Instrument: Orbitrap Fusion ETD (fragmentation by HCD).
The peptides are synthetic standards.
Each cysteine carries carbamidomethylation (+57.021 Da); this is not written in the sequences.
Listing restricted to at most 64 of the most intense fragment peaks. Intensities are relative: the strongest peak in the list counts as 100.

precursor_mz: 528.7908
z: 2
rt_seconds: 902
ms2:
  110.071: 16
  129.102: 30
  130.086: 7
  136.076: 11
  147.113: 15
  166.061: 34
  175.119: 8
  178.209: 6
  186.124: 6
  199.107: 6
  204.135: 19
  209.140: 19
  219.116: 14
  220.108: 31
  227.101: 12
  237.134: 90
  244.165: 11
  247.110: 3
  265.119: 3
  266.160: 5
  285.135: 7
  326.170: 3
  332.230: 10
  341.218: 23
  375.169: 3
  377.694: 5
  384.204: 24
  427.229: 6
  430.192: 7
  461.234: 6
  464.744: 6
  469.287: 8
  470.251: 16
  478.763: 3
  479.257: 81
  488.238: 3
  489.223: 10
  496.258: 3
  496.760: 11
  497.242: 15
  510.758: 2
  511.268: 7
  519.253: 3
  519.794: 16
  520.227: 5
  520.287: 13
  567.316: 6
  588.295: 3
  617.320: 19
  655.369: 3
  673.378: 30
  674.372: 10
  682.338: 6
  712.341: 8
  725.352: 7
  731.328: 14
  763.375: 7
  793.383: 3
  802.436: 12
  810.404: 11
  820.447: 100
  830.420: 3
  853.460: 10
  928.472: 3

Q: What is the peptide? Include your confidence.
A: VHFGFHKGK (almost certain)

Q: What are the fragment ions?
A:
820.447: y7
237.134: b2
479.257: y8++
673.378: y6
129.102: y1-H2O
384.204: b3
204.135: y2
209.140: a2
470.251: internal-GFHK
110.071: immonium H
147.113: y1
489.223: internal-HFGF
674.372: y6 13C
332.230: y3
469.287: y4
725.352: b6
130.086: y1-NH3
285.135: internal-HF
427.229: b7++
186.124: y2-H2O
266.160: internal-HK
588.295: b5